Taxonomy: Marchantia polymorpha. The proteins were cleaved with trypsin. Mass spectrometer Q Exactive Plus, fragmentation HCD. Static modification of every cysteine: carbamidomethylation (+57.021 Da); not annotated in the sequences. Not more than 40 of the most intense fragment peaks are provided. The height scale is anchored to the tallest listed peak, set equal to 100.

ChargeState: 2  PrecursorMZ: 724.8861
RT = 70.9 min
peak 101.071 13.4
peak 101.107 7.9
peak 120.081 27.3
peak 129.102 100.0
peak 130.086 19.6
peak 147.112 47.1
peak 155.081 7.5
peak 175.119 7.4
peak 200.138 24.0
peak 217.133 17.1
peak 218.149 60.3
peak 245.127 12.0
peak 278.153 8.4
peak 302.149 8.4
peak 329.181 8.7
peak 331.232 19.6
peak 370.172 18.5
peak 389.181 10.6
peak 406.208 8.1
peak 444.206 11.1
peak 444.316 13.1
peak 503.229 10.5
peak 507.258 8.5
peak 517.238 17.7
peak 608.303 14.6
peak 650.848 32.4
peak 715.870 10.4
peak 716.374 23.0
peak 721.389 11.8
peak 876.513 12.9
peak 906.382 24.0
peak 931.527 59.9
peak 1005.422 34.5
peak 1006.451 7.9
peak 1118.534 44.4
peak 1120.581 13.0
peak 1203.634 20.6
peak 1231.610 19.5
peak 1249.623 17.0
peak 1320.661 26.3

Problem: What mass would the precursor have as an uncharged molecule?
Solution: Applying (m/z − 1.00728) × 2 yields 1447.758 Da.

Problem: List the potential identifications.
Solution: KAEDEGFEVLIAK
Posterior probability: 99%

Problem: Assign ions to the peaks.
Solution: a1 (101.107), Imm-F (120.081), y1-H2O (129.102), y1-NH3 (130.086), y1 (147.112), b2 (200.138), y2 (218.149), b3 (329.181), y3 (331.232), b4 (444.206), y4 (444.316), b9²⁺ (503.229), precursor-H2O²⁺ (715.870), precursor-NH3²⁺ (716.374), y8 (876.513), b8 (906.382), b10 (1118.534), y10 (1120.581), b11 (1231.610), y11 (1249.623), y12 (1320.661)

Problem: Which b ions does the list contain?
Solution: b2, b3, b4, b8, b9, b10 and b11.